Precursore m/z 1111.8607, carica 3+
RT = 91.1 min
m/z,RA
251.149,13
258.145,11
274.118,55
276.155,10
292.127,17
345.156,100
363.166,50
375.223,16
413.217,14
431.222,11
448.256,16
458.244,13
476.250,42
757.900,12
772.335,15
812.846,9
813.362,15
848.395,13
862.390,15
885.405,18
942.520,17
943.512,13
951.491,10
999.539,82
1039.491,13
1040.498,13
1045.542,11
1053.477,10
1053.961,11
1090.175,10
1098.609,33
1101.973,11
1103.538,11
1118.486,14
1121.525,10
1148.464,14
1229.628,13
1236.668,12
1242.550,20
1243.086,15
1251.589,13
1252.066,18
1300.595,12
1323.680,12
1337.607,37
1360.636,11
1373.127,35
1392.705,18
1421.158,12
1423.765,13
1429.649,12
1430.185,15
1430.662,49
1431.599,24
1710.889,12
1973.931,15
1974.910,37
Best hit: GFSAILAGDYDHLPEVAFYMVGPIEEVVEK, carrying a calcium ion in place of two protons (+37.947 Da) at an undetermined site (prob. 0.90)
Ion assignments: 276.155 [y2]; 375.223 [y3]; 942.520 [y8]; 999.539 [y9]; 1098.609 [y10]; 1229.628 [y11]; 1392.705 [y12]; 1973.931 [y17]; 1251.589 [y21^2+]; 1337.607 [y23^2+]; 1373.127 [y24^2+]; 1429.649 [y25^2+]; 292.127 [b3]; 363.166 [b4]; 476.250 [b5]; 1360.636 [b13]; 812.846 [b15^2+]; 862.390 [b16^2+]; 1118.486 [b20^2+]; 1430.662 [b26^2+]; 258.145 [y2-H2O]; 1103.538 [y19-H2O^2+]; 1243.086 [y21-NH3^2+]; 1300.595 [y22-NH3^2+]; 1421.158 [y25-NH3^2+]; 274.118 [b3-H2O]; 345.156 [b4-H2O]; 458.244 [b5-H2O]; 448.256 [a5]; 251.149 [internal HL]

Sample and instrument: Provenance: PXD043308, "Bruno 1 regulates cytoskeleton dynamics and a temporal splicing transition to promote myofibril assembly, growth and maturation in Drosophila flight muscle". The sample analysed here came from Drosophila melanogaster. Experimental condition: material: flight muscle. Cleaved with trypsin. Which instrument and fragmentation? Q Exactive HF and HCD.